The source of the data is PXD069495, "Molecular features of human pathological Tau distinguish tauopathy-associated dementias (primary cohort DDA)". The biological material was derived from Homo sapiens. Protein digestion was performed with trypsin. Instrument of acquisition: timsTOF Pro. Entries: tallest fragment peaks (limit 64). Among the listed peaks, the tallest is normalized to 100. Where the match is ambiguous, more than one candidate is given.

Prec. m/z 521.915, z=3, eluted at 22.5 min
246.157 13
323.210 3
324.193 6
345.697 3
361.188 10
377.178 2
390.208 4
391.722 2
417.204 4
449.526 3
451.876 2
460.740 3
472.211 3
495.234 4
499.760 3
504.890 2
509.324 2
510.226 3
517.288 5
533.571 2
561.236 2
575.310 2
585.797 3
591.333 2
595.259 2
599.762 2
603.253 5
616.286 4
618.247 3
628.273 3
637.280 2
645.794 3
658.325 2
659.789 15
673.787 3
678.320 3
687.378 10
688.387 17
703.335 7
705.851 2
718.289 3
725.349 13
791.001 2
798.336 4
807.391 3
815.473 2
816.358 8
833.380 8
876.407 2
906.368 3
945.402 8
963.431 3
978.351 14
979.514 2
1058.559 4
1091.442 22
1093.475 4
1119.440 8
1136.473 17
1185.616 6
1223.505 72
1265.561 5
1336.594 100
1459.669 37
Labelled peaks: y(2) +AR at 246.157 | y(3) +D at 361.188 | y(4) +R at 517.288 | y(7) +NSD at 833.380 | y(7)++ at 417.204 | y(9) +C[Propionamide]E at 1136.473 | y(10) +S at 1223.505 | y(11) +L at 1336.594 | y(12)++ +L at 725.349 | b(11)++ at 659.789 | y(7)-NH3 at 816.358 | y(8)-NH3 at 945.402 | y(9)-NH3 at 1119.440 | y(10)-H2O++ at 603.253 | b(3)-H2O at 323.210 | b(3)-NH3 at 324.193
Hits:
#1 NLLSC[Propionamide]ENSDRDAR	0.99
Calculated monoisotopic mass: 1562.7107 Da; Measured neutral mass: 1562.723 Da